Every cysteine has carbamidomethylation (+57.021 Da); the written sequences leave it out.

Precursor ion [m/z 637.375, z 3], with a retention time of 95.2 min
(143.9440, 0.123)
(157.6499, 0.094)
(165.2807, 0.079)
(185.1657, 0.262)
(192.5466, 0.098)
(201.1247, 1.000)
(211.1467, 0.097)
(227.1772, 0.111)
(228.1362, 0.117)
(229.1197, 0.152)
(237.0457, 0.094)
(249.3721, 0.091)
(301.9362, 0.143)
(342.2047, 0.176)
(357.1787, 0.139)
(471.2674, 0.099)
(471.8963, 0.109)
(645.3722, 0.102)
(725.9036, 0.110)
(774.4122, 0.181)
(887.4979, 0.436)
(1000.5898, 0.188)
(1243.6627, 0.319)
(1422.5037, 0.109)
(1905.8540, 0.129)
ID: DLLVLLNEILEQVKDR (prob. 90%)
Modifications: none
Chemical formula: C85H148N22O27
Share of listed intensity explained: 64%
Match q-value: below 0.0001
Organism: Homo sapiens
Observed mass: 1909.103 Da
Order not fixed by the main ion series: D1-L2, V4-L6, N7-E8, Q12-R16
Peaks accounted for: 201.1247 a2; 227.1772 internal-LL; 228.1362 internal-LN; 229.1197 b2; 342.2047 b3; 357.1787 internal-LNE; 645.3722 y5; 774.4122 y6; 887.4979 y7; 1000.5898 y8; 1243.6627 y10

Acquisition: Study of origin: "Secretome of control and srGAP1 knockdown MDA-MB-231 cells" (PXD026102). Organism(s): Homo sapiens. Sample details: strain: MDA-MB-231; material: conditioned medium (secretome); health: breast cancer; time: 48 h conditioning. The digest was prepared with trypsin. What were the spectra measured on? Q Exactive HF.